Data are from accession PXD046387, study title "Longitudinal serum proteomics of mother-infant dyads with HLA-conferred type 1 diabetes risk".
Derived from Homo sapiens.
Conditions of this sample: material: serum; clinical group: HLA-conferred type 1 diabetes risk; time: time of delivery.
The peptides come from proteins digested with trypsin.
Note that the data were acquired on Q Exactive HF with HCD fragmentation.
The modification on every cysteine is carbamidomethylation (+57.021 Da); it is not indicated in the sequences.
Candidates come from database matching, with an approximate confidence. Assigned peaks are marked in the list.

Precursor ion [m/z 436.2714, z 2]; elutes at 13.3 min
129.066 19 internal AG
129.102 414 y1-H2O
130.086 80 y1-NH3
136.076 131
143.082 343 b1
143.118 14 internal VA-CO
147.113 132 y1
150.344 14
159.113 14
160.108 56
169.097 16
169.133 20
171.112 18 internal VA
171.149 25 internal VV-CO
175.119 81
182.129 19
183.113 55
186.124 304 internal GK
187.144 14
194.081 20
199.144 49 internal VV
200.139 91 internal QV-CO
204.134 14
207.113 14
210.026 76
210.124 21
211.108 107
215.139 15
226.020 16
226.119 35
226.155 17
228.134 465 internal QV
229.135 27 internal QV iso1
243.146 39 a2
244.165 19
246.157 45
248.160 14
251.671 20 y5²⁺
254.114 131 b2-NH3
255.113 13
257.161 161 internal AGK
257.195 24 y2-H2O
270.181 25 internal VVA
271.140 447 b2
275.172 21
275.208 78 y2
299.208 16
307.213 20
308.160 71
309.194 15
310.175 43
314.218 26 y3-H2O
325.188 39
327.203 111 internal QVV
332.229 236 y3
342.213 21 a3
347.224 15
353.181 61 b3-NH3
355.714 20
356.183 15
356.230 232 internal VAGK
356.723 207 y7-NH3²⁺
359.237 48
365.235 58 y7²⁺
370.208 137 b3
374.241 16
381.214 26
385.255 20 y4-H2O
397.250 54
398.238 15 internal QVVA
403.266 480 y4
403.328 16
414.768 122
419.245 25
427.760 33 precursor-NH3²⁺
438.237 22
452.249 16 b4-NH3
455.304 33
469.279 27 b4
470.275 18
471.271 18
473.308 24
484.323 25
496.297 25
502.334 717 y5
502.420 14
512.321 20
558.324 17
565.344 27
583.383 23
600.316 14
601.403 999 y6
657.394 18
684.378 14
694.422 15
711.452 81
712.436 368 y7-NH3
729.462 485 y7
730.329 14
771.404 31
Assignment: (carb)-VQVVAGKK
How sure: 0.80
Neutral mass: 870.528 Da